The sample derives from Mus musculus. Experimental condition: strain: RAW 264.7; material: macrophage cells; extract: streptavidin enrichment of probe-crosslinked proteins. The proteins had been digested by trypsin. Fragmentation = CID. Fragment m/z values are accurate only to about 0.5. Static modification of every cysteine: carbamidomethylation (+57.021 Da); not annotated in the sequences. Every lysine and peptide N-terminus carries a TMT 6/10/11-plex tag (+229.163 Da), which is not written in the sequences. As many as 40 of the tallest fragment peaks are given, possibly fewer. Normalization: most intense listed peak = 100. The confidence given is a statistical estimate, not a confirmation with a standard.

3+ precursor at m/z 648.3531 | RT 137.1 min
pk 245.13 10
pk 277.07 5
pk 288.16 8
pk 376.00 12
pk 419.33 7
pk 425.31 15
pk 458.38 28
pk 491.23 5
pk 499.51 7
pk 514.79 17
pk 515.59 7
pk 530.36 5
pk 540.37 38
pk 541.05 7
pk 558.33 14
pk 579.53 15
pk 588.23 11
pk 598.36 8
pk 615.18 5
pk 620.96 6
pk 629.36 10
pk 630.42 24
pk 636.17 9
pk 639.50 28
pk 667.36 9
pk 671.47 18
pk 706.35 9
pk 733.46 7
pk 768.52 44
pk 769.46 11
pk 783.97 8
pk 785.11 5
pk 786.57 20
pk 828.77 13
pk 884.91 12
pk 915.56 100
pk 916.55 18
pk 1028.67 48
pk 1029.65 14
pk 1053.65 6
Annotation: 915.56 -> y7 or b6, 1028.67 -> y8 or b7, 768.52 -> y6, 540.37 -> y4, 639.50 -> y5, 458.38 -> y7^2, 786.57 -> b5, 671.47 -> b4, 514.79 -> y8^2 or b7^2, 579.53 -> y9^2 or b8-H2O^2, 425.31 -> y3, 558.33 -> b3, 828.77 -> b12^2, 884.91 -> b13^2, 588.23 -> b8^2, 288.16 -> y2, 530.36 -> a3
Possible sequences:
- QSLLDELFEVDHIR (0.99)
PTMs: only the fixed ones; Elemental formula: C84[13C]4H140N21[15N]O27; Calculated monoisotopic mass: 1942.0363 Da; Error: +0.6 ppm; Matched intensity: 67%; Bond coverage: 10 of 13; Species: Mus musculus; Precursor neutral mass: 1942.037 Da